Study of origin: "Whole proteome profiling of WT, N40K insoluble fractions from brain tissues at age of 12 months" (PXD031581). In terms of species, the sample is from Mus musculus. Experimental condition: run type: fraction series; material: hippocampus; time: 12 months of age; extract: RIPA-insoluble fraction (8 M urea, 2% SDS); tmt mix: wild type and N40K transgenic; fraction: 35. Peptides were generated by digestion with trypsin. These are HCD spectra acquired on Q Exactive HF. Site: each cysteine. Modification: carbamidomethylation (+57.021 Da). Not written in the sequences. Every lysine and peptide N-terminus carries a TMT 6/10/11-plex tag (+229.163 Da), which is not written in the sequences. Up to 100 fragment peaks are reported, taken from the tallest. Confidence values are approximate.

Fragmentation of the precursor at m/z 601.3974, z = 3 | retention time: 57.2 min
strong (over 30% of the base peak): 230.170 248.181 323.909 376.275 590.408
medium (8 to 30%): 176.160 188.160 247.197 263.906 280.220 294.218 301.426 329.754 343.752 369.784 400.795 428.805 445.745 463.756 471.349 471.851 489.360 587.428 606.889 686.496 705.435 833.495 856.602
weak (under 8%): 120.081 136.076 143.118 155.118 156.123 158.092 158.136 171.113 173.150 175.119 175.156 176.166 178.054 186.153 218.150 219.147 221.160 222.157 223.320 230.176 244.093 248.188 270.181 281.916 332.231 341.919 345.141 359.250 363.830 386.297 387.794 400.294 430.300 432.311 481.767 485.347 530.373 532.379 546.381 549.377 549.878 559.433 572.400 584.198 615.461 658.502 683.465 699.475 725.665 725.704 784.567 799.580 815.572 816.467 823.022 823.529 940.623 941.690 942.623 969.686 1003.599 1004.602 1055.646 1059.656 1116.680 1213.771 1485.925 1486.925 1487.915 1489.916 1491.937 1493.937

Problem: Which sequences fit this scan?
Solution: KVLGLQDTIK (very high)

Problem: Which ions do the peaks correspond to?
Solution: y1 376.275, y2 489.360, y3 590.408, y4 705.435, y5 833.495, y7 1003.599, y8 1116.680, b1 587.428, b1^2 294.218, b2 686.496, b2^2 343.752, b3 799.580, b3^2 400.294, b4 856.602, b4^2 428.805, b5 969.686, b5^2 485.347, b6^2 549.377, b7^2 606.889, y1-17 359.250, y2-18 471.349, y3-18 572.400, y5-17 816.467, a1 559.433, a2 658.502, a5 941.690, internal-VLG 270.181, internal-QDT 345.141, tag ion 230.170

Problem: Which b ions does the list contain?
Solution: b1, b2, b3, b4, b5, b6 and b7.